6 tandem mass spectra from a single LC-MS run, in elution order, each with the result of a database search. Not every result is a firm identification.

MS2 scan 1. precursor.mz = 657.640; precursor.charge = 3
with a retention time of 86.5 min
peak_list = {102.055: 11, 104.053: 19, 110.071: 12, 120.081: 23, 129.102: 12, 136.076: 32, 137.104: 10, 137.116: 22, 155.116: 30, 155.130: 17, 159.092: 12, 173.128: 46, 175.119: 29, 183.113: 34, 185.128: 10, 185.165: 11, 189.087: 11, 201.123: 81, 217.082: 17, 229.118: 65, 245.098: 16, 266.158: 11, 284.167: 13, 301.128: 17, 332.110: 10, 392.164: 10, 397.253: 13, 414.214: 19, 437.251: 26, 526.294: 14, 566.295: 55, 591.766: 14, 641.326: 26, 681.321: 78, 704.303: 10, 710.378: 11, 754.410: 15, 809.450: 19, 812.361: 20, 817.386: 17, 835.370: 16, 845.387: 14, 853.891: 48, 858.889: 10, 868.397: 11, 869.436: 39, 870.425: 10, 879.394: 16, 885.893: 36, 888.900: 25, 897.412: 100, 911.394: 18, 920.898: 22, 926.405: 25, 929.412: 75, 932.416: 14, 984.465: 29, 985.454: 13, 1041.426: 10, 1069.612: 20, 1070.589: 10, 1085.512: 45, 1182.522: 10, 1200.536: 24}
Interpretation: ISTM(+15.99)RPDIDNMDEYVR [99%]
Order taken from the database: M4-D7, Y14-V15
Marked peaks: imm. E 102.055, imm. M 104.053, imm. Y 136.076, a2 173.128, y1 175.119, b2-H2O 183.113, b2 201.123, y3 437.251, y4 566.295, y5 681.321, y6 812.361, b7 817.386, y13 2+ 835.370, y14-CH4SO 2+ 853.891, y14 2+ 885.893, y15-CH4SO 2+ 897.412, y15-NH3 2+ 920.898, y7 926.405, y15 2+ 929.412, y8 1041.426

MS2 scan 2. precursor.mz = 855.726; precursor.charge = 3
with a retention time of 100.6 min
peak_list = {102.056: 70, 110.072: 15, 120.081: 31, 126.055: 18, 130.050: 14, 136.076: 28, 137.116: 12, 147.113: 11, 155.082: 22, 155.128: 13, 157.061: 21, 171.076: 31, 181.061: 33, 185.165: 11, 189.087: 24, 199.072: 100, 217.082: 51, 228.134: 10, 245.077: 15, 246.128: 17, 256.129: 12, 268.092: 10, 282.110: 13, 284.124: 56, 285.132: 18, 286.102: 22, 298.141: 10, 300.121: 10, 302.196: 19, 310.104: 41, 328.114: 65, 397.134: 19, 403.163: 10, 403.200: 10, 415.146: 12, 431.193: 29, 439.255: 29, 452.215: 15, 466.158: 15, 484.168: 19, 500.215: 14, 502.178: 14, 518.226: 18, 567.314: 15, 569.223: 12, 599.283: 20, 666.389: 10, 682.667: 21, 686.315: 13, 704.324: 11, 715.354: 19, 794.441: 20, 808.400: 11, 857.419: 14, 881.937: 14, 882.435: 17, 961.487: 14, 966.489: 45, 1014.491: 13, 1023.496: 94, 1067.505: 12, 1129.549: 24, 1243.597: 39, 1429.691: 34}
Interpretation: ESESSPGEFSVSVNN(+0.98)RAQRGPC(+57.02)LG [45%]; or ESESSPGEFSVSVNNRAQ(+0.98)RGPC(+57.02)LG [25%]; or ESESSPGEFSVSVN(+0.98)NRAQRGPC(+57.02)LG [20%]
Marked peaks under the best match: a1 102.056, imm. F 120.081, int. PG 155.082, a2 189.087, b2-H2O 199.072, b2 217.082, int. PGE 284.124, b3-H2O 328.114, b4-H2O 415.146, int. PGEF 431.193, b5-H2O 502.178, int. PGEFS 518.226, y13 2+ 715.354, y15 2+ 808.400, y16 2+ 881.937, y16 2+ M+1 882.435, y19-H2O 2+ 1014.491, y19 2+ 1023.496, y10 1129.549, y11 1243.597, y13 1429.691

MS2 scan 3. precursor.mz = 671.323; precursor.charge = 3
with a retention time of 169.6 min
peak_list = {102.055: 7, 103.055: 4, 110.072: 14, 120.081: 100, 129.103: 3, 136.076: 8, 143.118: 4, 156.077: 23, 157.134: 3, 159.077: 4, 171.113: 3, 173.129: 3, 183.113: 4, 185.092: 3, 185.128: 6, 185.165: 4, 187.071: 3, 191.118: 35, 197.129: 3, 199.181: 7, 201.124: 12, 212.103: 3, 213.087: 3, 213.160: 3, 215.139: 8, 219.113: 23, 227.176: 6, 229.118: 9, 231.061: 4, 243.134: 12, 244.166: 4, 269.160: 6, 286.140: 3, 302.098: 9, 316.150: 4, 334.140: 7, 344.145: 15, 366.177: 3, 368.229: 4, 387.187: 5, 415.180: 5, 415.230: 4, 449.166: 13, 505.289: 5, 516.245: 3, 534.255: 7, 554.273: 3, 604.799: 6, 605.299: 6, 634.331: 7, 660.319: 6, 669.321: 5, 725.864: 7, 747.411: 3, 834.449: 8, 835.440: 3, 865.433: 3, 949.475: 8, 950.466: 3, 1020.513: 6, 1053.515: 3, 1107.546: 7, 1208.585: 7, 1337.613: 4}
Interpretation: FADDILETSADSLEHVLH [99%]
Order taken from the database: F1-A2
Marked peaks: imm. E 102.055, imm. H 110.072, imm. F 120.081, y1 156.077, int. SA 159.077, int. SL-CO 173.129, int. SL-H2O 183.113, int. VL-CO 185.165, int. AD 187.071, a2 191.118, int. IL-CO 199.181, int. SL 201.124, int. VL 213.160, int. LE-CO 215.139, b2 219.113, int. IL 227.176, int. DI 229.118, int. DD 231.061, int. LE 243.134, y2 269.160, int. ADD 302.098, int. DSL 316.150, b3 334.140, int. DDI 344.145, int. EHV 366.177, y3 368.229, int. ADSL 387.187, int. ADDI 415.180, b4 449.166, y4 505.289, y10 2+ 554.273, y11 2+ 604.799, y11 2+ M+1 605.299, y5 634.331, y12-H2O 2+ 660.319, y12 2+ 669.321, y13 2+ 725.864, y6 747.411, y7 834.449, y8 949.475, y9 1020.513, y10 1107.546, y11 1208.585

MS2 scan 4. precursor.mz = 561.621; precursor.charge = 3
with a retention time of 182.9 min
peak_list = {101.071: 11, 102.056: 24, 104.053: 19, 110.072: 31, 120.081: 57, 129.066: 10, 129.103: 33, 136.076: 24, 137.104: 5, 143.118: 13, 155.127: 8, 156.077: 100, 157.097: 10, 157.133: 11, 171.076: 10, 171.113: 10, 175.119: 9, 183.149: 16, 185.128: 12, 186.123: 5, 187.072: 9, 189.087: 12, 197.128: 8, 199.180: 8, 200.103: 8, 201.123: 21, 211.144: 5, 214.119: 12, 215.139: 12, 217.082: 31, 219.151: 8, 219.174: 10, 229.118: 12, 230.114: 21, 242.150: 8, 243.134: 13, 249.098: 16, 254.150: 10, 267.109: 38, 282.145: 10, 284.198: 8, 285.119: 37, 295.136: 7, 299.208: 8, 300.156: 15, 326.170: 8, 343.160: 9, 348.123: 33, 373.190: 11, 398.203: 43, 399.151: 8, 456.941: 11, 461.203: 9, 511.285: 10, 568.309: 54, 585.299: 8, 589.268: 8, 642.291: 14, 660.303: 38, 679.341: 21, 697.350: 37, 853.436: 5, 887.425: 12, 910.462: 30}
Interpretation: TDMIQALGGVEGILEH [99%]
Order taken from the database: T1-D2
Marked peaks: imm. Q 101.071, imm. E 102.056, imm. M 104.053, imm. H 110.072, int. GV-CO 129.103, int. LG-CO 143.118, y1 156.077, int. GV 157.097, int. AL-CO 157.133, int. LG 171.113, int. AL 185.128, int. EG 187.072, a2 189.087, int. QA 200.103, int. VE-CO 201.123, int. GGV 214.119, int. LE-CO 215.139, b2 217.082, int. VE 229.118, int. IQ 242.150, int. LE 243.134, y2-H2O 267.109, int. EGI-H2O 282.145, int. GIL 284.198, y2 285.119, int. EGI 300.156, int. GGVE 343.160, b3 348.123, int. MIQ 373.190, y3 398.203, b4 461.203, y4 511.285, y5 568.309, b5 589.268, b6-H2O 642.291, b6 660.303, y6-H2O 679.341, y6 697.350, y8 853.436, b9 887.425, y9 910.462

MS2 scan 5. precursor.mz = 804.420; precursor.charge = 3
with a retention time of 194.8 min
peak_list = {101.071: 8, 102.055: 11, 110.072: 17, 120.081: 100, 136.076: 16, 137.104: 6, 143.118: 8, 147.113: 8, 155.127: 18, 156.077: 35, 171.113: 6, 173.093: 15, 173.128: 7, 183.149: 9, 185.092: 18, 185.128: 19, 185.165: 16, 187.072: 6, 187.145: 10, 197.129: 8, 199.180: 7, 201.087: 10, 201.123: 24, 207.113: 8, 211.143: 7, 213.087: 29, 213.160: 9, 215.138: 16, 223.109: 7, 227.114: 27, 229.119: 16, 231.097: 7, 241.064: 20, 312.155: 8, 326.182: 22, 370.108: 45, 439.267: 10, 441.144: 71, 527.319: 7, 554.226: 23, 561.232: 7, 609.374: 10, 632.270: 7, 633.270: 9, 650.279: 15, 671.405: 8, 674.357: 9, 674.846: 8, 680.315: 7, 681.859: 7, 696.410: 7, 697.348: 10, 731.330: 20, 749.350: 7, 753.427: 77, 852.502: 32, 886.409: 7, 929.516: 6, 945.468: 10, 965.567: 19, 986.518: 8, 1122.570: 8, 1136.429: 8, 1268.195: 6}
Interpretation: GSDFTAAVTLGN(+0.98)PDVLVGSGILVAH [85%]; or GSDFTAAVTLGNPDVLVGSGILVAH isolated at M+1 [5%]
Order taken from the database: G1-A7, T9-V15, G20-I21
Marked peaks under the best match: imm. H 110.072, imm. F 120.081, int. AV-CO 143.118, y1 156.077, int. AV 171.113, int. TA 173.093, int. VT-CO 173.128, int. N(+0.98)P-CO 185.092, int. VL-CO 185.165, int. TL-CO 187.145, int. TL-H2O 197.129, int. VT 201.123, int. N(+0.98)P 213.087, int. VL 213.160, int. TL 215.138, y2 227.114, int. PDV 312.155, y3 326.182, y4 439.267, b6-H2O 561.232, y6 609.374, b7-H2O 632.270, b7 650.279, y7 696.410, b8-H2O 731.330, b8 749.350, y8 753.427, y9 852.502, b10-H2O 945.468, y10 965.567

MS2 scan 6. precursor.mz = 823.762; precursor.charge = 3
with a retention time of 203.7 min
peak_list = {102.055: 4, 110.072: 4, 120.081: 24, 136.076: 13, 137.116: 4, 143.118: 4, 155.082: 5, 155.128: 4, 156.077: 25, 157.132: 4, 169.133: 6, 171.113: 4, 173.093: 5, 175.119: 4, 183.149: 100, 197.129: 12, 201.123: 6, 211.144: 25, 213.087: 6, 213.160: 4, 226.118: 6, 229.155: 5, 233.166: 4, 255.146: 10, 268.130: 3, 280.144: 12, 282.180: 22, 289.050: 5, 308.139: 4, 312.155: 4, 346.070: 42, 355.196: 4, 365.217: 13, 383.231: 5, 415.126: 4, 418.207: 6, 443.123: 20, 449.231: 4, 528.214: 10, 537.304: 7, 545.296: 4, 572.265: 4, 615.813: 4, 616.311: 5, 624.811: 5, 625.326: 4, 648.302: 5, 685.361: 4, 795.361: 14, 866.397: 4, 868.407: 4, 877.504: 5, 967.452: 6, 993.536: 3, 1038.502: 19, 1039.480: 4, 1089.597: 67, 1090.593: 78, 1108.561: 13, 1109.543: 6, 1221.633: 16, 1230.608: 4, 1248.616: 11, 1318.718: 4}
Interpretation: GPSPVVLGSQDALPIATAFTEYVH [99%]
Order taken from the database: G1-P2, S3-V6, L7-A12, T20-E21
Marked peaks: imm. E 102.055, imm. H 110.072, imm. F 120.081, imm. Y 136.076, b2 155.082, y1 156.077, y2 255.146, int. ALP 282.180, int. SPVV 383.231, y3 418.207, b6 537.304, y11-H2O 2+ 615.813, y11-H2O 2+ M+1 616.311, y11 2+ 624.811, y5 648.302, y6 795.361, y7 866.397, y8 967.452, y9 1038.502, b12 1108.561, b13 1221.633, y11-H2O 1230.608, y11 1248.616, b14 1318.718

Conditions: Sampled organism(s): Homo sapiens. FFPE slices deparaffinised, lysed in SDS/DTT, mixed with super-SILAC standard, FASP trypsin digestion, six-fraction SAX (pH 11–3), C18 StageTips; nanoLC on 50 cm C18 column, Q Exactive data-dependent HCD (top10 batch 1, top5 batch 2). Fragmented by HCD.